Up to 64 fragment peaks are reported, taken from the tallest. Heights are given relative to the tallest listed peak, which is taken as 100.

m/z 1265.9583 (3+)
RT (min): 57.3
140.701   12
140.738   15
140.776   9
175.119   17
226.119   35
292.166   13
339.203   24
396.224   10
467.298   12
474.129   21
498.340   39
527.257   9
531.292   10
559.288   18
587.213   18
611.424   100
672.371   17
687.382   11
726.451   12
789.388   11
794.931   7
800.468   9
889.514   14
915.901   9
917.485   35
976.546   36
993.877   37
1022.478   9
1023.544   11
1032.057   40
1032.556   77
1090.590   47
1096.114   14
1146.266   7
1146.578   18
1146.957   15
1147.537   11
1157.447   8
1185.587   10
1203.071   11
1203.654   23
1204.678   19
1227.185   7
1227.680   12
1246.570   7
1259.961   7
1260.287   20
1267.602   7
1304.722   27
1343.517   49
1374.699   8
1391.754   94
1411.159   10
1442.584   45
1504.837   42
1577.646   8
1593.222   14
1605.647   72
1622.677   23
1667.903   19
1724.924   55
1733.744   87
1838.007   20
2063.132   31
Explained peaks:
y1	175.12
int PQ	226.12
int YK	292.17
int PQL	339.20
int PQLG	396.22
int KPQL	467.30
b4	474.13
y4	498.34
int PSRAD	527.26
int PQLGY	559.29
b5	587.21
y5	611.42
int PQLGYI	672.37
y6	726.45
y7	889.51
b16 2+	915.90
y8	976.55
y18-NH3 2+	1023.54
y18 2+	1032.06
y18 2+ isotope	1032.56
y9	1090.59
y19 2+	1096.11
y30 3+	1146.27
b10	1157.45
y21 2+	1227.19
y21 2+ isotope	1227.68
b22 2+	1246.57
p-H2O 3+	1259.96
p-NH3 3+	1260.29
y11	1304.72
b12	1343.52
y12	1391.75
b13	1442.58
y13	1504.84
a14	1577.65
b28 2+	1593.22
b14	1605.65
y14	1667.90
y15	1724.92
b15	1733.74
y16	1838.01
y18	2063.13
Proposed peptide: C[Pyro-carbamidomethyl]TDNLDDPSRADVYKPQLGYISTLNSYDLPILR [0.70]

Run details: The sample comes from Arabidopsis thaliana. Freeze-dried seeds extracted in Tris/sucrose/KCl/MgCl2 buffer with cycloheximide and chloramphenicol; chloroform/methanol precipitation; tryptic digest; Oasis HLB SPE cleanup; nanoAcquity 2-D UPLC coupled to Q Exactive HF. The digest was prepared with trypsin. Instrument used: Q Exactive HF. Fragmentation used: HCD.